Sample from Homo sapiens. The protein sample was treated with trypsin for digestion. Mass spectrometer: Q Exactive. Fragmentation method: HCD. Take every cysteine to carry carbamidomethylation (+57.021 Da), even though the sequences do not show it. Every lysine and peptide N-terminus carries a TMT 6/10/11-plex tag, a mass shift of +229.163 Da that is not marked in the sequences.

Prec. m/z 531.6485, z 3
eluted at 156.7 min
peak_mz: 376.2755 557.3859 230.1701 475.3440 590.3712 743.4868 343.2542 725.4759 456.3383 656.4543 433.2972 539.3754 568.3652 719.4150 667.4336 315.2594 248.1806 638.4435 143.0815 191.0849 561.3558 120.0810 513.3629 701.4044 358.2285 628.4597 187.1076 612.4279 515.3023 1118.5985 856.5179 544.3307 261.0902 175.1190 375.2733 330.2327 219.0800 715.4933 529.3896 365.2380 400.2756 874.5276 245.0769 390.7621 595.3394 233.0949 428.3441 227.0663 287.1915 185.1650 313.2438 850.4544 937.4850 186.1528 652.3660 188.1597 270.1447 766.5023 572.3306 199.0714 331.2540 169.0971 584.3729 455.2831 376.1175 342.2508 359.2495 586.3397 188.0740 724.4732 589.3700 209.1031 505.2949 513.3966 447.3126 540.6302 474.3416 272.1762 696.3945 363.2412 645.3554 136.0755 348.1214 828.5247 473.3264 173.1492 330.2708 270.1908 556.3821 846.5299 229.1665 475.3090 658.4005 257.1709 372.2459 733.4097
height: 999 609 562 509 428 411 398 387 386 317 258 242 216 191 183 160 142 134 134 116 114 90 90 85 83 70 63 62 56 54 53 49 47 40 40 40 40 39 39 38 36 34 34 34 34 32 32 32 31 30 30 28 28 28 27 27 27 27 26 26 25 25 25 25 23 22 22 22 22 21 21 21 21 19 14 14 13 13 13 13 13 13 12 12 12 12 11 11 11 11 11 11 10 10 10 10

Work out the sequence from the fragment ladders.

In neutral form, the 3+ precursor at m/z 531.6485 has a mass of 1591.924 Da.

y series, C-terminal end first, starting from the mass of water plus a proton (19.018):
y1 376.2755: +357.2577 = K(+229.16)
y2 475.3440: +99.0685 = V
y3 590.3712: +115.0272 = D
y4 719.4150: +129.0438 = E
y5 850.4544: +131.0394 = M
y6 937.4850: +87.0306 = S
MH+ exceeds the last y ion by 655.45, corresponding to residues not identified by this step

Start at 1.007 (a proton) and follow the b series from the N-terminus:
b1 343.2542: +342.2469 = L/I with the terminal +229.16
b2 456.3383: +113.0841 = L/I
b3 557.3859: +101.0476 = T
b4 656.4543: +99.0684 = V
b5 743.4868: +87.0325 = S
b6 874.5276: +131.0408 = M
b8 1118.5985: +244.0709 = maybe D + E, or M(+15.99) + P; order not shown
What is left from the last b ion to MH+ less water: 456.32 = maybe K(+229.16) + V; order not shown

The spectrum matches IITVSMEDVK, whose calculated mass is 1591.926 Da. The mass differences alone cannot distinguish L from I.

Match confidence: 0.99
Peak annotations: 169.10 -> internal-VS-H2O; 187.11 -> internal-VS; 191.08 -> internal-SM-CO; 219.08 -> internal-SM; 227.07 -> internal-ED-H2O; 230.17 -> intact tag; 233.09 -> internal-ME-CO; 245.08 -> internal-ED; 261.09 -> internal-ME; 315.26 -> a1; 343.25 -> b1; 348.12 -> internal-SME; 359.25 -> y1-NH3; 376.12 -> internal-MED; 376.28 -> y1; 428.34 -> a2; 456.34 -> b2; 475.34 -> y2; 529.39 -> a3; 539.38 -> b3-H2O; 557.39 -> b3; 590.37 -> y3; 628.46 -> a4; 638.44 -> b4-H2O; 656.45 -> b4; 701.40 -> y4-H2O; 715.49 -> a5; 719.42 -> y4; 725.48 -> b5-H2O; 743.49 -> b5; 846.53 -> a6; 850.45 -> y5; 856.52 -> b6-H2O; 874.53 -> b6; 937.49 -> y6; 1118.60 -> b8